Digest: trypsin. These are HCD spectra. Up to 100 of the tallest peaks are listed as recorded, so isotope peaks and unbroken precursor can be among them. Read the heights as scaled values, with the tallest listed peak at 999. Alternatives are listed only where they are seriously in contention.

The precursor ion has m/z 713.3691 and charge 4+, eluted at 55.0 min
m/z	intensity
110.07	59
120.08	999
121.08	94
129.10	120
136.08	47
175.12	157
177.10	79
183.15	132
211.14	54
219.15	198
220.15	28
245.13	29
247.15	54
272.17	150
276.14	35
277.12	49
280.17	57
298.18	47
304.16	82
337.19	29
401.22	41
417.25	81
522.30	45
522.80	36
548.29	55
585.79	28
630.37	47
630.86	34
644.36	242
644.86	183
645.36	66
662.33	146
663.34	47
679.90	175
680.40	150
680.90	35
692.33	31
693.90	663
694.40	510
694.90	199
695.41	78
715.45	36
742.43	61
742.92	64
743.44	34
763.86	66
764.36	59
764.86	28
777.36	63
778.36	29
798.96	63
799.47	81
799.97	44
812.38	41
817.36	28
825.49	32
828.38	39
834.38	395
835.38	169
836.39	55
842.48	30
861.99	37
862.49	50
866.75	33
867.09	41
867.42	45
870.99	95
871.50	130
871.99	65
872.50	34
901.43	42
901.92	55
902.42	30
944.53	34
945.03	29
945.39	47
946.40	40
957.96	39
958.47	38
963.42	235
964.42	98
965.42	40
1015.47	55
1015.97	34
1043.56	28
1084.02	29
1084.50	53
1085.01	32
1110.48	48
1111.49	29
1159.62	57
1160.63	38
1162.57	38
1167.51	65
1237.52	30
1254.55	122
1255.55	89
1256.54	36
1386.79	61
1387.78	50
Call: KVGYNPDK(+42.05)VPFVPISGFEGDNMIER - low, 55%
Neutral mass: 2849.447 Da
Labelled peaks:
  175.12 y1 +R
  304.16 y2 +E
  417.25 y3 +I
  548.29 y4 +M
  662.33 y5 +N
  777.36 y6 +D
  834.38 y7 +G
  963.42 y8 +E
  1167.51 y10 +GF
  1254.55 y11 +S
  944.53 b8
  522.30 b9++ +V
  644.36 b11++ +PF
  1386.79 b12 +V
  693.90 b12++
  742.43 b13++ +P
  798.96 b14++ +I
  842.48 b15++ +S
  870.99 b16++ +G
  817.36 y7-NH3
  1237.52 y11-NH3
  211.14 b2-NH3
  861.99 b16-H2O++
  219.15 int FV-CO
  245.13 int PF
  247.15 int FV
  277.12 int FE
  280.17 int PIS-H2O
  298.18 int PIS
  120.08 immonium F
  136.08 immonium Y
  121.08 immonium F iso1
  220.15 int FV-CO iso1
  522.80 b9++ iso1
  644.86 b11++ iso1
  645.36 b11++ iso2
  663.34 y5 iso1
  694.40 b12++ iso1
  694.90 b12++ iso2
  695.41 b12++ iso3
  742.92 b13++ iso1
  778.36 y6 iso1
  799.47 b14++ iso1
  799.97 b14++ iso2
  835.38 y7 iso1
  836.39 y7 iso2
  862.49 b16-H2O++ iso1
  871.50 b16++ iso1
  871.99 b16++ iso2
  872.50 b16++ iso3
  964.42 y8 iso1
  965.42 y8 iso2
  1255.55 y11 iso1